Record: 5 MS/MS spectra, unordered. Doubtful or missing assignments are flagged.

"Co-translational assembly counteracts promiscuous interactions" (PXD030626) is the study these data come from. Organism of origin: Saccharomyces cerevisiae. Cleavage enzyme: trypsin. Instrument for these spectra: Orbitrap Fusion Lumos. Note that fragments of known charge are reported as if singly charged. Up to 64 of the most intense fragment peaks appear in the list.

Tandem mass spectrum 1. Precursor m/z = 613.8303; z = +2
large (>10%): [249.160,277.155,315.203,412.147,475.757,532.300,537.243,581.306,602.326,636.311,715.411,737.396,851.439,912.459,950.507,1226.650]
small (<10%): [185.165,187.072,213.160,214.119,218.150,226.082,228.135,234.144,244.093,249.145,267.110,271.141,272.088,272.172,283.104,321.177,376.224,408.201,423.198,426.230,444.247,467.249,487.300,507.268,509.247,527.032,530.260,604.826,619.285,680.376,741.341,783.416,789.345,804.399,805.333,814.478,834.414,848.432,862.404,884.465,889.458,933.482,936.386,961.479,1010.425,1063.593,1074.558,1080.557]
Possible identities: {"YLVNGVHEPAK": "firm"}
Molecular formula: C56H87N15O16; Error: +0.4 ppm
Ions assigned: int. LV-28 185.165, int. LV 213.160, int. VN 214.119, y(2) 218.150, a(2) 249.160, int. HE 267.110, int. VNG 271.141, b(2) 277.155, y(3) 315.203, b(3) 376.224, int. NGVH 408.201, int. GVHE 423.198, y(4) 444.247, y(9)-17^2 467.249, y(9)^2 475.757, b(5)-17 530.260, y(10)^2 532.300, y(5) 581.306, precursor-18^2 604.826, y(6) 680.376, y(7) 737.396, b(7) 783.416, y(8)-17 834.414, y(8) 851.439, a(8) 884.465, b(8) 912.459, y(9)-17 933.482, y(9) 950.507, y(10) 1063.593, b(10) 1080.557, precursor 1226.650

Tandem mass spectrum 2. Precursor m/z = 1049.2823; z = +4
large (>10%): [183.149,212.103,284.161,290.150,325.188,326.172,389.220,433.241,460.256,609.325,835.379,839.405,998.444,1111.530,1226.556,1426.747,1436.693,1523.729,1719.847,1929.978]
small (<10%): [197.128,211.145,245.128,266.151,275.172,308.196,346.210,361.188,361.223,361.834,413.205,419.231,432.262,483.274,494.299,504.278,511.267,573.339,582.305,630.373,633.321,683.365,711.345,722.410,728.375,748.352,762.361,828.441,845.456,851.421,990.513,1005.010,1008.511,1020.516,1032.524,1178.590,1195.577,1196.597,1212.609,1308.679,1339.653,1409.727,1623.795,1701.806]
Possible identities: {"AAFVAIGNTYGFLTPNLWAEQPLPVSPLDIYSDEASAQK": "firm"}
Molecular formula: C194H289N45O59; Error: +0.1 ppm
Ions assigned: int. PL-28 183.149, int. PV 197.128, int. PL 211.145, int. PN 212.103, int. PVS-18 266.151, y(2) 275.172, int. PVS 284.161, b(3) 290.150, int. PLP 308.196, int. PNL 325.188, int. PLD 326.172, y(3) 346.210, a(4) 361.223, b(4) 389.220, int. SPLD 413.205, int. GFLT 419.231, a(5) 432.262, y(4) 433.241, b(5) 460.256, int. PLPVS 494.299, y(5) 504.278, int. PNLW 511.267, b(6) 573.339, int. PNLWA 582.305, int. PVSPLD 609.325, y(6) 633.321, int. PNLWAE 711.345, y(7) 748.352, y(14)^2 762.361, y(8) 835.379, b(9) 845.456, y(16)-18^2 851.421, b(10)-18 990.513, y(9) 998.444, b(10) 1008.511, y(19)-18^2 1020.516, y(10) 1111.530, b(12)-17 1195.577, b(12) 1212.609, y(11) 1226.556, y(12) 1339.653, b(14)-17 1409.727, b(14) 1426.747, y(13) 1436.693, y(14) 1523.729, y(16) 1719.847, y(18) 1929.978

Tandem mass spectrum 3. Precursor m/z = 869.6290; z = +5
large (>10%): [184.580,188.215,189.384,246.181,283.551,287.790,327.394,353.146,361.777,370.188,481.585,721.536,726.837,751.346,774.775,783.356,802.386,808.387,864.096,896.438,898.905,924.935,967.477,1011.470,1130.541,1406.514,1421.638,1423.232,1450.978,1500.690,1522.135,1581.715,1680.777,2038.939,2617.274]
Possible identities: {"KLTQNQEHTEENEVDATAKPTGPVILPDGTYATESAFDVK": "tentative"}
Ions assigned: y(2) 246.181, b(12)^2 726.837, y(8) 896.438, y(9) 967.477, y(10) 1130.541, y(14) 1500.690, b(13) 1581.715, b(14) 1680.777, b(18) 2038.939

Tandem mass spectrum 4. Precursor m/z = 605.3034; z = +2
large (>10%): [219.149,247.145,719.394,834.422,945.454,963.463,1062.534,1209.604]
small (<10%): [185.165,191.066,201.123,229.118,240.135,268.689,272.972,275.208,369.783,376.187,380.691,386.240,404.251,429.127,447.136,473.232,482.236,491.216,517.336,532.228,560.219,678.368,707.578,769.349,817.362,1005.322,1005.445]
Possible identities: {"FVEDSDIEKK": "firm"}
Molecular formula: C53H84N12O20; Error: -0.2 ppm
Ions assigned: int. VE-28 201.123, a(2) 219.149, int. VE 229.118, b(2) 247.145, y(2) 275.208, b(3) 376.187, y(3)-18 386.240, y(3) 404.251, int. EDSD 447.136, y(8)-18^2 473.232, y(8)^2 482.236, b(4) 491.216, y(4) 517.336, y(6) 719.394, y(7) 834.422, y(8)-18 945.454, y(8) 963.463, y(9) 1062.534, precursor 1209.604

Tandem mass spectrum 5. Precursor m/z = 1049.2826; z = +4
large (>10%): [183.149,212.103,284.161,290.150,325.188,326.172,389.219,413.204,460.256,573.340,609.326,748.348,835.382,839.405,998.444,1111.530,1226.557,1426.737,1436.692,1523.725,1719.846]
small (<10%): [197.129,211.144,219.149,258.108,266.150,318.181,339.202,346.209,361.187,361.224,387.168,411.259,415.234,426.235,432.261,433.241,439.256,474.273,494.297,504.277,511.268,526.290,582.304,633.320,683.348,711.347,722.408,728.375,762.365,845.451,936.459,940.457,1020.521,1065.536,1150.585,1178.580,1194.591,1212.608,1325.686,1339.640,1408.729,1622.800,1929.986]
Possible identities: {"AAFVAIGNTYGFLTPNLWAEQPLPVSPLDIYSDEASAQK": "firm"}
Molecular formula: C194H289N45O59; Error: +0.4 ppm
Ions assigned: int. PL-28 183.149, int. PV 197.129, int. PL 211.144, int. PN 212.103, int. EQ 258.108, int. PVS-18 266.150, int. PVS 284.161, b(3) 290.150, int. AFV 318.181, int. PNL 325.188, int. PLD 326.172, int. QPL 339.202, y(3) 346.209, a(4) 361.224, int. WAE 387.168, b(4) 389.219, int. SPLD 413.204, y(4)-18 415.234, int. LTPN 426.235, a(5) 432.261, y(4) 433.241, int. PLDI 439.256, b(5) 460.256, int. PLPVS 494.297, y(5) 504.277, int. PNLW 511.268, b(6) 573.340, int. PNLWA 582.304, int. PVSPLD 609.326, y(6) 633.320, int. PNLWAE 711.347, y(7) 748.348, y(14)^2 762.365, y(8) 835.382, b(9) 845.451, y(9) 998.444, y(19)-18^2 1020.521, b(11) 1065.536, y(10) 1111.530, b(12)-18 1194.591, b(12) 1212.608, y(11) 1226.557, b(13) 1325.686, y(12) 1339.640, b(14)-18 1408.729, b(14) 1426.737, y(13) 1436.692, y(14) 1523.725, y(15) 1622.800, y(16) 1719.846, y(18) 1929.986